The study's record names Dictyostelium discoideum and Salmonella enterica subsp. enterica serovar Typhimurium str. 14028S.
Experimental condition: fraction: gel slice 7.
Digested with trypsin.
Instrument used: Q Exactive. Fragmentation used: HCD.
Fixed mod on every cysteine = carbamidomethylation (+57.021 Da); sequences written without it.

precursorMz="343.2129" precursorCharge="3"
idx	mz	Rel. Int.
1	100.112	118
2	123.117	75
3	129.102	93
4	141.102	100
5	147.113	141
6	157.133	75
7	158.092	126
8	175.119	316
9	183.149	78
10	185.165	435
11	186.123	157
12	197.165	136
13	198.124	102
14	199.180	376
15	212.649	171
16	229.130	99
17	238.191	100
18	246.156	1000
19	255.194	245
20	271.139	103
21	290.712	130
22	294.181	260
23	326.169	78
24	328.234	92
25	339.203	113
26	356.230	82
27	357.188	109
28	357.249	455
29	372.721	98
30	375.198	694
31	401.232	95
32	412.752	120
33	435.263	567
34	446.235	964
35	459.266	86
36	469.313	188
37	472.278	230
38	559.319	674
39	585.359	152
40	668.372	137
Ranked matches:
  LIKNLEAAR (0.65)
  LIKNLAEAR (0.30)
The peaks leave doubt about the order of one residue pair.
Neutral mass: 1026.617 Da
Peak labels (first sequence): 158.09 is y1-NH3; 175.12 is y1; 199.18 is a2; 229.13 is y2-NH3; 246.16 is y2; 356.23 is internal IKN; 401.23 is y7++; 446.24 is y4; 469.31 is b4; 559.32 is y5